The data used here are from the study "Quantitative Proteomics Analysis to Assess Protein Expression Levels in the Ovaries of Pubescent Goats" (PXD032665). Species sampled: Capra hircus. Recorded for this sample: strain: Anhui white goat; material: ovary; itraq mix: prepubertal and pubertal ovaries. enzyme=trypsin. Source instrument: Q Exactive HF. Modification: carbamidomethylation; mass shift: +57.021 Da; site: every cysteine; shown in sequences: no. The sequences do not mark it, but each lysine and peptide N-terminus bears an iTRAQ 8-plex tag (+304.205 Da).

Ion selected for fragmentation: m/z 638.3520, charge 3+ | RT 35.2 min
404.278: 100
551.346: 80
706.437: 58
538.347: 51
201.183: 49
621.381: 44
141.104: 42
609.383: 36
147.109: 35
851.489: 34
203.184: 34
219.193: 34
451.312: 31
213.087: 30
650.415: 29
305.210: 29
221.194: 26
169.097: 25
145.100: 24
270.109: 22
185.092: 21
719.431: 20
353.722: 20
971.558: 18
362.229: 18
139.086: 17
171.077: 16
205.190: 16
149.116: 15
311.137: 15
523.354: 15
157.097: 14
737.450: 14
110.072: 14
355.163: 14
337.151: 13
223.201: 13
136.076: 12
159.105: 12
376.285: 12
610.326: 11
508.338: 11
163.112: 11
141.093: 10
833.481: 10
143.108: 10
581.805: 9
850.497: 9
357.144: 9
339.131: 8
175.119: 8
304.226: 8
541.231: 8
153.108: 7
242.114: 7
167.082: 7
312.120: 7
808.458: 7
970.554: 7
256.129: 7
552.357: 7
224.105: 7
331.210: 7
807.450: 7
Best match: VFVSNPDGSPASK (very high)
Monoisotopic mass: 1912.0516 Da
Mass error: -9.1 ppm
Explained intensity: 44%
Bond coverage: 10 of 12
Residues the ladder does not order: P6-D7, G8-S9
Interpreted peaks: int(GSP) 242.114, int(SPA) 256.129, int(PDG) 270.109, tag ion 305.210, y(4)^2 353.722, a(1) 376.285, b(1) 404.278, y(1) 451.312, a(2) 523.354, y(2) 538.347, b(2) 551.346, y(3) 609.383, b(3) 650.415, y(4) 706.437, b(4)-18 719.431, b(4) 737.450, b(5)-18 833.481, y(6) 850.497, b(5) 851.489